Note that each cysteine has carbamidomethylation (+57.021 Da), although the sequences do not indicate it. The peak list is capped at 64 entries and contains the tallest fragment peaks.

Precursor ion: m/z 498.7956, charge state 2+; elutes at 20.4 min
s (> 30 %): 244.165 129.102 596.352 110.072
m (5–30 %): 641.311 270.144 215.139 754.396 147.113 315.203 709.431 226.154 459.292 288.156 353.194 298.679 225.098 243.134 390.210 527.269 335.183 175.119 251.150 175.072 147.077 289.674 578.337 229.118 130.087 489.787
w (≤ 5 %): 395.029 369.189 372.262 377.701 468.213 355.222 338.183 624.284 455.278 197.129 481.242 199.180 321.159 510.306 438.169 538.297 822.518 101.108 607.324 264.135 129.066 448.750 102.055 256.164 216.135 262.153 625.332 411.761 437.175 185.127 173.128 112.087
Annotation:
y1+ +K: 147.11
y2+ +P: 244.17
y3+ +K: 372.26
y4+ +S: 459.29
y5+ +H: 596.35
y5++: 298.68
y6+ +L: 709.43
y6++: 355.22
y7+ +L: 822.52
y7++: 411.76
y8++ +S: 455.28
b2+ +SS: 175.07
b3+ +L: 288.16
b5+ +LH: 538.30
b6+ +S: 625.33
y1-H2O+: 129.10
y1-NH3+: 130.09
y2-H2O+: 226.15
y5-H2O+: 578.34
y5-H2O++: 289.67
b3-H2O+: 270.14
b6-H2O+: 607.32
a2+: 147.08
a5+: 510.31
precursor-H2O++: 489.79
SK internal: 216.14
HS internal: 225.10
LH internal: 251.15
HSK-H2O internal: 335.18
LHS internal: 338.18
HSK internal: 353.19
immonium K: 101.11
immonium H: 110.07
Possible sequences:
1) SSLLHSKPK - 99%
Mods: none
Monoisotopic mass: 995.5764 Da
Error: +0.3 ppm
Share of listed intensity explained: 68%
Backbone bonds with an ion: 8 of 8
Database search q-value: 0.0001
Observed mass: 995.577 Da
Residues the ladder does not order: none

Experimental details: Cleaved with trypsin. Recorded on Q Exactive.